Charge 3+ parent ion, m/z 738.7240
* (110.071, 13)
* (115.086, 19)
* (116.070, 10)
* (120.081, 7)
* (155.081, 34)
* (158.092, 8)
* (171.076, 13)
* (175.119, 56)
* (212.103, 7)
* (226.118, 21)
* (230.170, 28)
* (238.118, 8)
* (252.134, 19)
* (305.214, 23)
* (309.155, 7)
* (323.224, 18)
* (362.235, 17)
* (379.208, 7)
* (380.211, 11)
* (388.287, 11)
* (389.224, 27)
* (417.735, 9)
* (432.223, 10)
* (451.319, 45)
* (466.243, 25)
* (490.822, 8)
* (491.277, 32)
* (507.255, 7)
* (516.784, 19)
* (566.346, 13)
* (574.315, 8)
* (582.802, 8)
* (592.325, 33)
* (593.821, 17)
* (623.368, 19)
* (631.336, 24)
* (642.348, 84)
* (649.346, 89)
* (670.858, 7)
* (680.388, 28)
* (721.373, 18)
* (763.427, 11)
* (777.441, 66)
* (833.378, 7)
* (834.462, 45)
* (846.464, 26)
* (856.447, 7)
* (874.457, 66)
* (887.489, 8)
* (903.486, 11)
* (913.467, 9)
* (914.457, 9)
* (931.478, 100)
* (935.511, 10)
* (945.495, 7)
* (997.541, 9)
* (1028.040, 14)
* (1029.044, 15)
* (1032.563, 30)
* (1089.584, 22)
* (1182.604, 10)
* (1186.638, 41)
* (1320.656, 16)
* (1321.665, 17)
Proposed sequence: [TMTpro]-GETGPQGPPGPTGPGGDK[TMTpro] - firm, 99%
Mass error: -3.2 ppm
Share of listed intensity explained: 73%
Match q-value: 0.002
Protein's organism: Homo sapiens
Peak identities: [(155.081, "internal-GP"), (212.103, "internal-GPG"), (226.118, "internal-PQ"), (252.134, "internal-GPP"), (305.214, "whole tag"), (309.155, "internal-GPPG"), (362.235, "b_1"), (389.224, "y_5^2"), (417.735, "y_6^2"), (451.319, "y_1"), (491.277, "b_2"), (507.255, "internal-PPGPTG"), (516.784, "y_8^2"), (566.346, "y_2"), (574.315, "b_3-H2O"), (592.325, "b_3"), (593.821, "y_10^2"), (623.368, "y_3"), (631.336, "b_4-H2O"), (642.348, "y_11^2"), (649.346, "b_4"), (670.858, "y_12^2"), (680.388, "y_4"), (777.441, "y_5"), (834.462, "y_6"), (846.464, "a_6"), (856.447, "b_6-H2O"), (874.457, "b_6"), (903.486, "a_7"), (913.467, "b_7-H2O"), (914.457, "b_7-NH3"), (931.478, "b_7"), (935.511, "y_7"), (1032.563, "y_8"), (1089.584, "y_9"), (1182.604, "b_10"), (1186.638, "y_10")]

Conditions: This one is from Homo sapiens. The proteins had been digested by trypsin. Instrument and fragmentation method: Orbitrap Exploris 480, HCD.